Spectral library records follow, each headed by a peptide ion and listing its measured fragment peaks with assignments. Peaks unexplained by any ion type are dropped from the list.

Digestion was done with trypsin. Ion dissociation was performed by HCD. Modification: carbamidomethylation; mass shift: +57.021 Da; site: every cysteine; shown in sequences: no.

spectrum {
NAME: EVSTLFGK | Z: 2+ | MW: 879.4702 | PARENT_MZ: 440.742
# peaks
351.20 100 y3+
652.37 83 y6+
204.13 78 y2+
201.12 73 a2+
464.29 55 y4+
284.16 29 internal STL-H2O
565.33 24 y5+
211.11 20 b2-H2O+
147.11 19 y1+
161.09 14 internal ST-CO
302.17 12 internal STL
189.09 12 internal ST
186.12 11 y2-H2O+
171.08 10 internal ST-H2O
229.12 8 b2+
298.14 7 b3-H2O+
317.68 7 y6-H2O++
399.19 7 b4-H2O+
233.16 6 internal LF-CO
634.36 6 y6-H2O+
215.14 5 internal TL
187.14 5 internal TL-CO
187.11 5 y2-NH3+
261.16 4 internal LF
197.13 2 internal TL-H2O
}
Posterior probability: 99%

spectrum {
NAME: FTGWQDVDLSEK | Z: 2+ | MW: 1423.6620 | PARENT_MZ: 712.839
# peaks
805.39 100 y7+
221.13 86 a2+
933.45 83 y8+
1176.55 82 y10+
159.09 79 immonium W
916.43 59 y8-NH3+
690.37 48 y6+
476.27 48 y4+
363.19 48 y3+
288.13 45 b3-H2O+
591.30 43 y5+
249.12 37 b2+
147.11 33 y1+
231.11 30 b2-H2O+
1119.53 26 y9+
464.23 26 a4+
915.44 25 y8-H2O+
201.12 17 internal LS
276.16 13 y2+
258.14 13 y2-H2O+
343.16 12 internal QDV
330.13 11 internal DVD
306.14 6 b3+
492.23 6 b4+
}
Posterior probability: 99%

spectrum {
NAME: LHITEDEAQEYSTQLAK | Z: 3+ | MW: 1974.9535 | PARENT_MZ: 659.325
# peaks
838.39 100 b7+
810.43 97 y7+
251.15 85 b2+
647.37 82 y6+
939.48 70 y8+
709.35 58 b6+
364.23 44 b3+
909.42 41 b8+
218.15 29 y2+
525.27 25 y9-H2O++
1050.51 25 y9-NH3+
147.11 25 y1+
331.23 23 y3+
560.34 22 y5+
594.32 20 b5+
820.39 18 b7-H2O+
258.11 17 internal QE
1037.49 17 b9+
200.10 14 internal AQ
317.15 10 internal STQ
245.08 10 internal ED
1166.54 9 b10+
230.11 9 internal TQ
223.16 9 a2+
891.42 8 b8-H2O+
881.43 8 a8+
430.23 7 internal STQL
465.29 7 b4+
576.32 7 b5-H2O+
240.10 7 internal QE-H2O
921.47 7 y8-H2O+
447.27 7 b4-H2O+
459.29 7 y4+
410.70 6 b7-H2O++
419.70 6 b7++
1067.54 6 y9+
525.76 6 y9-NH3++
227.07 6 internal ED-H2O
251.10 5 internal YS
313.18 5 internal QLA
}
Posterior probability: 99%

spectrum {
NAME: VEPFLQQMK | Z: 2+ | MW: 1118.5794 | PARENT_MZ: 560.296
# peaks
891.47 100 y7+
201.12 95 a2+
647.35 94 y5+
446.24 92 y7++
794.42 77 y6+
217.13 62 internal PF-CO
245.13 48 internal PF
229.12 41 b2+
534.27 30 y4+
517.24 28 y4-NH3+
147.11 24 y1+
614.33 21 internal PFLQQ
389.19 18 y3-NH3+
406.21 15 y3+
370.21 15 internal LQQ
486.27 12 internal PFLQ
388.20 12 y3-H2O+
257.13 11 internal QQ
358.21 11 internal PFL
278.15 6 y2+
242.15 6 internal LQ
516.26 5 y4-H2O+
1002.50 4 y8-H2O+
745.37 4 internal PFLQQM
}
Posterior probability: 99%